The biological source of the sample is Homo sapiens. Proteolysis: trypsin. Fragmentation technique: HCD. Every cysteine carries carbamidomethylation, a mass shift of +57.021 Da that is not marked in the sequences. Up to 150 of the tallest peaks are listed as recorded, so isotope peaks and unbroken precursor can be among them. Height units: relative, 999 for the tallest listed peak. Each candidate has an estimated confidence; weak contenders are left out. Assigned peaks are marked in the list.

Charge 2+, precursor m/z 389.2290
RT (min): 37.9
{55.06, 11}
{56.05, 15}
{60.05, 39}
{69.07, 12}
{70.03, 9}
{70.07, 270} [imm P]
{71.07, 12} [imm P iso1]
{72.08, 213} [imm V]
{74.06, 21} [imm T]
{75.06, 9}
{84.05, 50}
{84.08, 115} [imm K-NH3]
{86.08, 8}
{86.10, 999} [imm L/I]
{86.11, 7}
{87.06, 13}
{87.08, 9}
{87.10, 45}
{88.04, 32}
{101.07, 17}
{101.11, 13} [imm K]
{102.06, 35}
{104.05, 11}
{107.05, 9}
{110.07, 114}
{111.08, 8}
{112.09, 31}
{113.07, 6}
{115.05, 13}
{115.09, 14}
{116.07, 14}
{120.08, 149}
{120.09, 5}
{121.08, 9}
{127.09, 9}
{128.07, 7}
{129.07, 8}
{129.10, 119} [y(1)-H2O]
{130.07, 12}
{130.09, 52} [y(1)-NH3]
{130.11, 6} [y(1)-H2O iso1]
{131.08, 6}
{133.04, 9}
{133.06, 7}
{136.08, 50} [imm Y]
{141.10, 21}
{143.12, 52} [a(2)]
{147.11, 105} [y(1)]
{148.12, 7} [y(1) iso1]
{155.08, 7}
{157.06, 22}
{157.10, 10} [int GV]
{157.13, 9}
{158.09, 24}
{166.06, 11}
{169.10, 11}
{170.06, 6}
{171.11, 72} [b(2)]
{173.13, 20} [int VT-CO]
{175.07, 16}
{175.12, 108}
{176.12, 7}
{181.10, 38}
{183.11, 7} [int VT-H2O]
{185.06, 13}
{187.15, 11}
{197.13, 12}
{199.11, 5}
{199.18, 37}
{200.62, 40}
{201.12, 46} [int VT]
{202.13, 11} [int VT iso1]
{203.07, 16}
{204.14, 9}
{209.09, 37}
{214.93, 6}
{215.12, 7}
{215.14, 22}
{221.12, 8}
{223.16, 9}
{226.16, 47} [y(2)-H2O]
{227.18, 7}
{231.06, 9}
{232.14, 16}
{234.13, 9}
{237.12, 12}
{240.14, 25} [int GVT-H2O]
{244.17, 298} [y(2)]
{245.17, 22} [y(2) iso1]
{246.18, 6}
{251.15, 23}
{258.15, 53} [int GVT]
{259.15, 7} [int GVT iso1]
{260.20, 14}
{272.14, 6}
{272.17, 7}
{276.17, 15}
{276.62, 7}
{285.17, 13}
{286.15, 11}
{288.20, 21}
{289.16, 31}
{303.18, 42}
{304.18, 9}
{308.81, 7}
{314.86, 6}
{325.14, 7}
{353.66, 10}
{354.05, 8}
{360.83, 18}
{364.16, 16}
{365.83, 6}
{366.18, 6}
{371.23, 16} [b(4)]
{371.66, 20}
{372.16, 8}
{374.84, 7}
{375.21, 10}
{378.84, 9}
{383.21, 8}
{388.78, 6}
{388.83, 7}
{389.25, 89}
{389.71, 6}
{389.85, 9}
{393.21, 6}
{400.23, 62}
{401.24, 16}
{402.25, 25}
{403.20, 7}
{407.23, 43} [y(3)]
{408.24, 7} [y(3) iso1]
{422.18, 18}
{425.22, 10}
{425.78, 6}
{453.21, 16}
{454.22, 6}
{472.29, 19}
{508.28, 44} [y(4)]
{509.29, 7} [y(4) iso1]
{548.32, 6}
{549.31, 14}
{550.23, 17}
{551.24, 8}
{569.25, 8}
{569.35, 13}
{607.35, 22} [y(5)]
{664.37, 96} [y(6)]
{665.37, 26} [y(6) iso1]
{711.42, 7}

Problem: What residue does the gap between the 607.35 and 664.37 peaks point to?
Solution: The step is 57.02; glycine (G) has residue mass 57.02 and matches it.

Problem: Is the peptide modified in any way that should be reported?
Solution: No, there is none to report.

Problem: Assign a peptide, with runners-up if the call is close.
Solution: LGVTYPK (prob. 99%)

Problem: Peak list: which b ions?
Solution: b2 and b4.

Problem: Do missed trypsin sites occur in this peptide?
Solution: Missed cleavages: none.

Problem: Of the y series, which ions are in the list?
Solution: y1, y2, y3, y4, y5 and y6.